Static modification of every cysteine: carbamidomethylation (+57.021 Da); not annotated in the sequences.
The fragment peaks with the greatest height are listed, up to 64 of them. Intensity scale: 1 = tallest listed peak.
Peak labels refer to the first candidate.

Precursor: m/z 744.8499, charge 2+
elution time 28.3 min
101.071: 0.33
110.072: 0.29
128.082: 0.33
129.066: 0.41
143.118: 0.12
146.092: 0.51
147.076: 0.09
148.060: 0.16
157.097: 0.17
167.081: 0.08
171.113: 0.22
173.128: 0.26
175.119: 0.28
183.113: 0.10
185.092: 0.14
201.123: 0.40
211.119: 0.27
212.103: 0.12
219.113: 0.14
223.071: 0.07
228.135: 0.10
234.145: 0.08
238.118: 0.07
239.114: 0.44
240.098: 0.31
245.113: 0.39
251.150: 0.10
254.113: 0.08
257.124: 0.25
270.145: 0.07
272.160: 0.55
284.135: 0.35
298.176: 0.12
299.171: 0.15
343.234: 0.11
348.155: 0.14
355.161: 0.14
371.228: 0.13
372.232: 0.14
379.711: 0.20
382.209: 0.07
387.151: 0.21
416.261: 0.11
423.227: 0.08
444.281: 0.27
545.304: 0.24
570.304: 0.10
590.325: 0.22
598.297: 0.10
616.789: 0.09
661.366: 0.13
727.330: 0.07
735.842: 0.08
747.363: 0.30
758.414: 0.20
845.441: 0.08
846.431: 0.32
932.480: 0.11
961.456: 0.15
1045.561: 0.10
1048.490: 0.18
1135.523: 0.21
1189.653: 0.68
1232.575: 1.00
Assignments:
| m/z | ion |
|---|---|
| 175.12 | y1 |
| 416.26 | y3 |
| 545.30 | y4 |
| 747.36 | y6 |
| 846.43 | y7 |
| 961.46 | y8 |
| 1048.49 | y9 |
| 1135.52 | y10 |
| 1232.58 | y11 |
| 616.79 | y11²⁺ |
| 257.12 | b2 |
| 239.11 | b2-H2O |
| 240.10 | b2-NH3 |
| 101.07 | a1 |
| 735.84 | precursor-H2O²⁺ |
| 387.15 | internal-PSSD |
ID: QQPSSDVSDEQLR
Chance of being right: 0.99
Could also be: -
Theoretical neutral mass: 1487.6852 Da
Explained intensity: 33%
Bond coverage: 9 of 12
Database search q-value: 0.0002
From protein: ATPase (Synpcc7942_0181, Q31RV6)
Residues: 255-267

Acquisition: The sample was sourced from Synechococcus elongatus PCC 7942 = FACHB-805. Conditions of this sample: strain: PCC 7942; material: isolated thylakoid membranes; genotype: wild type; medium: BG11; treatment: growth light (40 µmol photons m-2 s-1); time: 14 days. Protein digestion was performed with trypsin. Recorded on Q Exactive.